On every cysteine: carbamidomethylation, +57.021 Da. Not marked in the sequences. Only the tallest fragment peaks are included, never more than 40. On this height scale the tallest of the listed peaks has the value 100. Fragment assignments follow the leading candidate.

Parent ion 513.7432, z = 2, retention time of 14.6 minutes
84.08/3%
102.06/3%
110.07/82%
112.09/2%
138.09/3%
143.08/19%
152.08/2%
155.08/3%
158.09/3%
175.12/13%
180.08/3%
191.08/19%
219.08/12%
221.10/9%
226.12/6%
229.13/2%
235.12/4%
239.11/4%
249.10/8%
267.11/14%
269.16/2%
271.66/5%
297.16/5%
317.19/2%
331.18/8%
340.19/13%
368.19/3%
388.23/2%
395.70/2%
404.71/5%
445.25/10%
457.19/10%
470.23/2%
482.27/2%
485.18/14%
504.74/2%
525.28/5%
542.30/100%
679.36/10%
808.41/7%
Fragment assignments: y6 at 542.30, imm. H at 110.07, int(AA) at 143.08, a2 at 191.08, int(EH) at 267.11, b4 at 485.18, y1 at 175.12, y7²⁺ at 340.19, b2 at 219.08, a4 at 457.19, y7 at 679.36, y5 at 445.25, int(EH-H2O) at 249.10, y8 at 808.41, int(PGA) at 226.12, int(PGAA) at 297.16, y6²⁺ at 271.66, y8²⁺ at 404.71, y6-NH3 at 525.28, int(HP) at 235.12, int(EH-CO) at 239.11, y1-NH3 at 158.09, int(PGAAA) at 368.19, int(PG) at 155.08, imm. E at 102.06, y8-H2O²⁺ at 395.70, y9²⁺ at 470.23, y2-NH3 at 229.13, prec-H2O²⁺ at 504.74, imm. R-NH3 at 112.09, y3 at 317.19, y4 at 388.23
Match: SMEHPGAAAR (very strong)
Mods: none; Elemental formula: C41H67N15O14S; Intensity explained: 92%; Bond coverage: 8 of 9; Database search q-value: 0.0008; Specificity: one end was not made by the enzyme; Residues the ladder does not order: none

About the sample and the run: Digest: trypsin. The spectra were recorded with HCD fragmentation.